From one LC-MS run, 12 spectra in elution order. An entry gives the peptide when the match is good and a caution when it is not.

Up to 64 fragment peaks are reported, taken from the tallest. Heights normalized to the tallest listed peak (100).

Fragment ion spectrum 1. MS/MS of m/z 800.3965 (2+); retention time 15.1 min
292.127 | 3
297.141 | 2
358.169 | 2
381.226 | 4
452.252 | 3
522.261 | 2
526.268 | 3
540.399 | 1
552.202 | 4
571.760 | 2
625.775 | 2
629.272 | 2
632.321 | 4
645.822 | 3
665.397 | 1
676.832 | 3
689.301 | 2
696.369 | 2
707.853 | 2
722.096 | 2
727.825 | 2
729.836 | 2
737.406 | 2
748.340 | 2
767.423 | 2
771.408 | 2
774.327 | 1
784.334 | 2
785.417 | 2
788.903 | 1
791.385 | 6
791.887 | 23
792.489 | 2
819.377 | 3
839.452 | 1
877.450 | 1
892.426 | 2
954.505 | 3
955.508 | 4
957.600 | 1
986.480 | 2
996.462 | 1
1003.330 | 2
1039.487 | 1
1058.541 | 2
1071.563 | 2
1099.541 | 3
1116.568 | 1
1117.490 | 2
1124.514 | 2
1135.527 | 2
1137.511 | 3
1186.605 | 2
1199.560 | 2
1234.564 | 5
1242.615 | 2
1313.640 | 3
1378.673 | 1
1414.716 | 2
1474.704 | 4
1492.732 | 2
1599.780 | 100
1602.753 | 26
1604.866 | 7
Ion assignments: 954.505 y8; 1242.615 y10; 1313.640 y11; 1414.716 y12; 707.853 y12++; 358.169 b3; 645.822 b11++; 526.268 y4-H2O; 629.272 b5-NH3; 1039.487 b9-NH3; 791.385 precursor-H2O++; 791.887 precursor-NH3++; 1599.780 precursor; 955.508 y8 M+1
Proposed sequence: (cam)-QTAC(cam)KPEIAYAYK
Match confidence: 40%
Other contenders: anything else, 60%

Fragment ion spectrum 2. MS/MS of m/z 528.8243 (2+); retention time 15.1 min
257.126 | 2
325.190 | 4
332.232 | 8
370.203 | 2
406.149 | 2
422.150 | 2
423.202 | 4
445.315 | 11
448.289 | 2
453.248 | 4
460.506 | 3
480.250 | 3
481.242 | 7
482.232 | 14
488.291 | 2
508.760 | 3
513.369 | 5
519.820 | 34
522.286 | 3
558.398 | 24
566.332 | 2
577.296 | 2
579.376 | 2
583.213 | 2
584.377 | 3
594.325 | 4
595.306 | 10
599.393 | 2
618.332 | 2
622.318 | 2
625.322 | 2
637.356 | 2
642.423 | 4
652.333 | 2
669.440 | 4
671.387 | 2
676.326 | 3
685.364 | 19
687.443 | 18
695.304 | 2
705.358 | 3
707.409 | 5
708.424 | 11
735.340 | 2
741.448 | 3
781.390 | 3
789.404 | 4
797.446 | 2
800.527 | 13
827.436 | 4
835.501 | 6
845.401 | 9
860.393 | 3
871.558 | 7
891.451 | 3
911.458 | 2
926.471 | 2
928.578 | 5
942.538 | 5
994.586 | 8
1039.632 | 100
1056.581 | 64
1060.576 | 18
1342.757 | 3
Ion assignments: 332.232 y2; 445.315 y3; 558.398 y4; 687.443 y5; 800.527 y6; 871.558 y7; 928.578 y8; 257.126 b3; 370.203 b4; 669.440 y5-H2O; 481.242 b5-H2O; 482.232 b5-NH3; 594.325 b6-H2O; 595.306 b6-NH3; 707.409 b7-H2O; 519.820 precursor-H2O++
Proposed sequence: QGALELIK(cam)K
Match confidence: 65%
Other contenders: QGALELIKK(cam), 10%; anything else, 25%

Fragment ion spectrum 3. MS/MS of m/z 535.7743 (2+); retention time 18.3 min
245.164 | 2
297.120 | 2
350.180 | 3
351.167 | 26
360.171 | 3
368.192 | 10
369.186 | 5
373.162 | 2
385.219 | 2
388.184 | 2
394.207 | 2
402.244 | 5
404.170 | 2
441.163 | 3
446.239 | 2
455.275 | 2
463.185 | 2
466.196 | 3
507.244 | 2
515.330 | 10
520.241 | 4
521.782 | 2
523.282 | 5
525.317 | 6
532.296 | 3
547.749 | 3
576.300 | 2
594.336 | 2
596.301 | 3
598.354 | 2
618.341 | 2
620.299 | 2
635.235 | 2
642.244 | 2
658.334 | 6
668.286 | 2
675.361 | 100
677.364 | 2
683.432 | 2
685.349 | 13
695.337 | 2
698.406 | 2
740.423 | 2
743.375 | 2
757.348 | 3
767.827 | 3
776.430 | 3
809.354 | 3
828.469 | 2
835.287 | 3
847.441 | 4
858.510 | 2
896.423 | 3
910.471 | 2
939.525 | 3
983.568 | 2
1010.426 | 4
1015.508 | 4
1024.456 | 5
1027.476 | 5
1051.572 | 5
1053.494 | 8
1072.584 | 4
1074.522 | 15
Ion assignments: 402.244 y3; 515.330 y4; 675.361 y5; 297.120 b3; 896.423 b8; 385.219 y3-NH3; 658.334 y5-NH3
Proposed sequence: AD(-h2o)QVC(cam)INLR
Match confidence: 85%
Other contenders: anything else, 15%
Modified residues: dehydration on D2 and carbamidomethylation on C5
Calculated mass: 1069.5339 Da

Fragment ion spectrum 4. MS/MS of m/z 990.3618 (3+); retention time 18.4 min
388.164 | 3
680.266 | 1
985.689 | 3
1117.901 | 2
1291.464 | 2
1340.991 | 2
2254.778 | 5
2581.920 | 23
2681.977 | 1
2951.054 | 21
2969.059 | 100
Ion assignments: 2254.778 y19; 2581.920 y22; 1291.464 y22++; 1340.991 y23++; 388.164 b3
Proposed sequence: QC(cam)VPTEPC(cam)EDAEDDC(cam)GNDFQC(cam)STGR plus a sodium ion in place of a proton (+21.982 Da), site not determined
Match confidence: 40%
Other contenders: anything else, 60%

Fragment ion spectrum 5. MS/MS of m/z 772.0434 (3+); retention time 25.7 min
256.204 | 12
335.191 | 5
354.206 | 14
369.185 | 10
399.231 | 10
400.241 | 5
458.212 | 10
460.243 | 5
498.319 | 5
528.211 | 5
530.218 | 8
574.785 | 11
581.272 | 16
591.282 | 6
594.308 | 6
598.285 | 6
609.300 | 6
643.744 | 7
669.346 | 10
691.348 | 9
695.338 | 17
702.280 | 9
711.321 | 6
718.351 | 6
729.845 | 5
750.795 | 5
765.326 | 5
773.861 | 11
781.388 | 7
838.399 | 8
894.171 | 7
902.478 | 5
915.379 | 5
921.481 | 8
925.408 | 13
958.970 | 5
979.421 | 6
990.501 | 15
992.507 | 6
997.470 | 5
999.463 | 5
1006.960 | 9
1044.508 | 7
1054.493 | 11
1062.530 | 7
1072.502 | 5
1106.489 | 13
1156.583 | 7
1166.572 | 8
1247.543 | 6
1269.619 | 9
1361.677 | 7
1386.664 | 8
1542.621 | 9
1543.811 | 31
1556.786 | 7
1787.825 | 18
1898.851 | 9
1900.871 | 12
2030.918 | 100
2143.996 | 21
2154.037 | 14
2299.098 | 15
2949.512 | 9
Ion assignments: 581.272 y5; 781.388 y7; 838.399 y8; 1166.572 y11; 1787.825 y16; 2030.918 y18; 2143.996 y19; 1072.502 y19++; 399.231 b3; 695.338 b11++; 574.785 y11-H2O++; 1898.851 y17-NH3; 1006.960 y18-H2O++; 729.845 b12-H2O++; 256.204 a2
Proposed sequence: (cam)-LIDQYGTHYLQSGSLGGEYR
Match confidence: 40%
Other contenders: anything else, 60%

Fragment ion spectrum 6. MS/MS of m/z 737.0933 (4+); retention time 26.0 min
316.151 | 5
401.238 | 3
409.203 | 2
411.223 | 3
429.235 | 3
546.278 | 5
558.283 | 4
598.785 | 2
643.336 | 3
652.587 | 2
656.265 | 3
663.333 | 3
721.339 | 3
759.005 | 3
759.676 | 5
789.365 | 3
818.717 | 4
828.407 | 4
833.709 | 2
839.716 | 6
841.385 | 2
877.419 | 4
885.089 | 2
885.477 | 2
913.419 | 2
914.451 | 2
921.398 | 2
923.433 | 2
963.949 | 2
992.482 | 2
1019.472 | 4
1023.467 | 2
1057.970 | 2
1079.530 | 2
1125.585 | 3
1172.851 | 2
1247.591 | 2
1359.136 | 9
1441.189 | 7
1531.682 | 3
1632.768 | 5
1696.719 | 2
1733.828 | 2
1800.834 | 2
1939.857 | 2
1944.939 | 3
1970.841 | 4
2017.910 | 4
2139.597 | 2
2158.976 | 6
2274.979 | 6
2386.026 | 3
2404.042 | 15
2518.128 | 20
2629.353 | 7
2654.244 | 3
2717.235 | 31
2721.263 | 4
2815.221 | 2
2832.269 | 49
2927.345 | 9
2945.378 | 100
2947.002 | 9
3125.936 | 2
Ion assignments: 546.278 y4; 789.365 y6; 1019.472 y8; 1247.591 y10; 1531.682 y12; 1023.467 y16++; 2274.979 y18; 759.005 y18+++; 2404.042 y19; 839.716 y20+++; 877.419 y21+++; 2717.235 y22; 1359.136 y22++; 2832.269 y23; 316.151 b3; 429.235 b4; 963.949 b16++; 2386.026 y19-H2O; 2815.221 y23-NH3; 411.223 b4-H2O; 841.385 b14-NH3++; 401.238 a4
Proposed sequence: IDSLLENDRQ(deam)QTHM(ox)LDVMQDHFSR
Match confidence: 40%
Other contenders: IDSLLENDRQQ(deam)THM(ox)LDVMQDHFSR, 40%; IDSLLEN(deam)DRQQTHM(ox)LDVMQDHFSR, 15%

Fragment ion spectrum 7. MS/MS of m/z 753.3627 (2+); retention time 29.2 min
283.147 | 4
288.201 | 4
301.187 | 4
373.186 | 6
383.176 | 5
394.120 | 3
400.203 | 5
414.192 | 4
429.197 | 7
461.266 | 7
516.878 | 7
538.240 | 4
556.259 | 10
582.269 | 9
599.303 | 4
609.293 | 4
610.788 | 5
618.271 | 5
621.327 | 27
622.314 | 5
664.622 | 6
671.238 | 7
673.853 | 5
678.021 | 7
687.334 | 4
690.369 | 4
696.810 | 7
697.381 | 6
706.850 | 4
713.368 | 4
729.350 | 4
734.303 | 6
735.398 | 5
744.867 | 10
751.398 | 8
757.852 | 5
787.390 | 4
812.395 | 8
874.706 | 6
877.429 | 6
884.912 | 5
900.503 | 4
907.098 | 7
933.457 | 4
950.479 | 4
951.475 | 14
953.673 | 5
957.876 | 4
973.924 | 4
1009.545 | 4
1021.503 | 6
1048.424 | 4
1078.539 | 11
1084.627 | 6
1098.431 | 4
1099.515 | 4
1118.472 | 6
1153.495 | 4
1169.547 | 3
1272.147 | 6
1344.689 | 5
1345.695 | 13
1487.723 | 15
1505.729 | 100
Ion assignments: 950.479 y7; 1078.539 y8; 1345.695 y11; 556.259 b5; 933.457 y7-NH3; 538.240 b5-H2O; 1505.729 precursor
Proposed sequence: C(cam)PGLQN(deam)TIPWYR
Match confidence: 25%
Other contenders: anything else, 75%

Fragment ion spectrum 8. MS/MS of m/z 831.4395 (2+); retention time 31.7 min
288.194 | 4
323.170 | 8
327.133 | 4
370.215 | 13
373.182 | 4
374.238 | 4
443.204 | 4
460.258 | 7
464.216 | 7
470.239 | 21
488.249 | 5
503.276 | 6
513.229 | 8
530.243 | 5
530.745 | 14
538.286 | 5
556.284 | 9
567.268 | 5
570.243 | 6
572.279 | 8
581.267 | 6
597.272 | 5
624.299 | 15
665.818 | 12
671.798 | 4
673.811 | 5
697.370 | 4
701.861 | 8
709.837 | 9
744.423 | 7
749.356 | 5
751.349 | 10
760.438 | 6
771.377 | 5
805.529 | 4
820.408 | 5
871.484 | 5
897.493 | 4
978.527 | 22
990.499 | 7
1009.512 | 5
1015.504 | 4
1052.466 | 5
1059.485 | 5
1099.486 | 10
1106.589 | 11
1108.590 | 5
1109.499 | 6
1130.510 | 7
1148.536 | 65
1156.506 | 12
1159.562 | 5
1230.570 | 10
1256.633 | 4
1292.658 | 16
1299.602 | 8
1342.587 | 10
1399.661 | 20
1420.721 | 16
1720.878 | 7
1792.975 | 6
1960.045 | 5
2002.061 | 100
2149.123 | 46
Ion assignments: 374.238 y4; 503.276 y5; 744.423 y7; 978.527 y9; 1106.589 y10; 1292.658 y11; 1420.721 y12; 370.215 b3; 556.284 b4; 771.377 b6; 701.861 y12-H2O++; 538.286 b4-H2O
Proposed sequence: (cam)-IAQWQSFQLEGGLK
Match confidence: 70%
Other contenders: anything else, 30%

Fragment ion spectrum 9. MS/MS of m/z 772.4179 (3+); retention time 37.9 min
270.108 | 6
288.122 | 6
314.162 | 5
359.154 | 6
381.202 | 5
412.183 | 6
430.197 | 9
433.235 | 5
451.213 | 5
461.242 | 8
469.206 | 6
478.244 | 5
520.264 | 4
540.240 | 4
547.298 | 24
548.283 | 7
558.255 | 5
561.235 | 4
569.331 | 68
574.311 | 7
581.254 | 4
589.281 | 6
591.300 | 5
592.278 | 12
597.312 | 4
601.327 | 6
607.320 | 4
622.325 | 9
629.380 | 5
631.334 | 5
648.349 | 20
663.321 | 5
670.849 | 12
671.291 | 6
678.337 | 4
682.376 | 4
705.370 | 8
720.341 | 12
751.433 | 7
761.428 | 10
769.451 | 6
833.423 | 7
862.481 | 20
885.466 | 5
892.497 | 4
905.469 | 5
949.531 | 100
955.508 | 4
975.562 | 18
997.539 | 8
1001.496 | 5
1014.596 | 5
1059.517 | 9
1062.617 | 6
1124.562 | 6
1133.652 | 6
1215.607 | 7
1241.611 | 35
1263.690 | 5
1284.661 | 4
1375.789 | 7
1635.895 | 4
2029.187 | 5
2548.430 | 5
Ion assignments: 547.298 y4; 648.349 y5; 761.428 y6; 862.481 y7; 975.562 y8; 288.122 b2; 561.235 b4; 885.466 b7; 1241.611 b10; 670.849 b11++; 270.108 b2-H2O; 548.283 b9-NH3++
Proposed sequence: (cam)-TEC(cam)IKPVVQEVLTITPFQR
Match confidence: 70%
Other contenders: anything else, 30%

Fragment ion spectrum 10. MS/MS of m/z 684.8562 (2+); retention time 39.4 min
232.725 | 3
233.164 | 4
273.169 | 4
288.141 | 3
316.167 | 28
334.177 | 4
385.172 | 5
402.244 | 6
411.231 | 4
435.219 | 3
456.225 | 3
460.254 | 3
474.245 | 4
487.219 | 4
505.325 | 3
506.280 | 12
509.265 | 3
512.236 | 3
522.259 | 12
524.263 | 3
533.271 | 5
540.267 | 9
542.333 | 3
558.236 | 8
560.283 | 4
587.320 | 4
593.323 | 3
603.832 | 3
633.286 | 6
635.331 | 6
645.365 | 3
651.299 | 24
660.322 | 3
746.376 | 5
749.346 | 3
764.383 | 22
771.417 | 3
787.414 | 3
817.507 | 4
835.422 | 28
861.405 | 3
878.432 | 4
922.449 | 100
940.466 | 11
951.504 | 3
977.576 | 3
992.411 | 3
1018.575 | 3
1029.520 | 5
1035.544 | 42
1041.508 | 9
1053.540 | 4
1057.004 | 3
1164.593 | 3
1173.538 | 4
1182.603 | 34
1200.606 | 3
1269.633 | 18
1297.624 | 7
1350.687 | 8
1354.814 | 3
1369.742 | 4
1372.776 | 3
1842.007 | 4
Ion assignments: none
Proposed sequence: not identified

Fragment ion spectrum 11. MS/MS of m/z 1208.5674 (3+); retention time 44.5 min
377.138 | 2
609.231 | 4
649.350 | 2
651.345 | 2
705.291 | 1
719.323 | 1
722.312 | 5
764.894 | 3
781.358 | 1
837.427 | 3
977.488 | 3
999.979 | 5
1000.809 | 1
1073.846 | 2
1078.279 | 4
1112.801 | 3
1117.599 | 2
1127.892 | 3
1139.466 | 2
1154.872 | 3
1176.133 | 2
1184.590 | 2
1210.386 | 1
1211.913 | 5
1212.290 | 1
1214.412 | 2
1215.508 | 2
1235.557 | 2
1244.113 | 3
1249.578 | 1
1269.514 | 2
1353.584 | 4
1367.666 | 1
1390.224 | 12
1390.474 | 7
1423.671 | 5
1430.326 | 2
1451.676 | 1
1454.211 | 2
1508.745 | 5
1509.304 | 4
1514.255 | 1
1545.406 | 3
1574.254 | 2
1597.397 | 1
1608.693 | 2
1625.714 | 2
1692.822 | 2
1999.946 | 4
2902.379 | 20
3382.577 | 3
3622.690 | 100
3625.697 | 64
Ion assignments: 1184.590 y10; 649.350 y11++; 999.979 y17++; 2902.379 y25; 1451.676 y25++; 609.231 b5; 722.312 b6; 1625.714 b14; 705.291 b6-NH3; 1608.693 b14-NH3
Proposed sequence: NEYAMIGNNMITC(cam)IN(deam)GIWTELPMC(cam)VATHQLK
Match confidence: 35%
Other contenders: NEYAMIGN(deam)NMITC(cam)INGIWTELPMC(cam)VATHQLK, 15%; NEYAMIGNN(deam)MITC(cam)INGIWTELPMC(cam)VATHQLK, 10%; anything else, 40%

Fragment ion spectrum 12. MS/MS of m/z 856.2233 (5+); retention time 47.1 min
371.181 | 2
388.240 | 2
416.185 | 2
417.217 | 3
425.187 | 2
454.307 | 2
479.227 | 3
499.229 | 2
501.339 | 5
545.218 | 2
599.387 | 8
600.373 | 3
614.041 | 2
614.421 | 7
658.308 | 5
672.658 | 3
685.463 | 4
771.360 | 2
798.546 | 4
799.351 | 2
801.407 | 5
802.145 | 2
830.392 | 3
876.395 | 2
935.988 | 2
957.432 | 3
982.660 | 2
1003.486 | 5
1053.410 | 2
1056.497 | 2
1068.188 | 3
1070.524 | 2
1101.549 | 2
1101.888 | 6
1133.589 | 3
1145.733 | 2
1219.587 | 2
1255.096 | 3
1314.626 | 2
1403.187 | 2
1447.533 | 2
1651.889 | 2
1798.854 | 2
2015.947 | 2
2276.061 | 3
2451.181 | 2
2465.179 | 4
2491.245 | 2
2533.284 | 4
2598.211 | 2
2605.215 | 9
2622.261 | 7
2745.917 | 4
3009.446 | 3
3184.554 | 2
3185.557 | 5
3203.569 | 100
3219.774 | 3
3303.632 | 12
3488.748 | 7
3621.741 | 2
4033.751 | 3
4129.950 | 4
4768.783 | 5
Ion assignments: 599.387 y5; 2451.181 y20; 2598.211 y21; 3203.569 y26; 1101.549 y27+++; 3488.748 y29; 416.185 b5; 545.218 b6; 658.308 b7; 3185.557 y26-H2O; 957.432 b10-H2O; 1056.497 b11-H2O; 1255.096 b23-H2O++; 417.217 internal MSVV; 1101.888 y27+++ M+1
Proposed sequence: GSAEAELMSVVPVFYVFHYLETGN(deam)HWNIFHSDPLIEK
Match confidence: 40%
Other contenders: GSAEAELMSVVPVFYVFHYLETGNHWN(deam)IFHSDPLIEK, 30%; anything else, 30%

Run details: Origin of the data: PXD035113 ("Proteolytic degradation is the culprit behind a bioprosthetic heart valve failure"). Origin (species): Homo sapiens. Digestion protease: trypsin. Data were collected on maXis.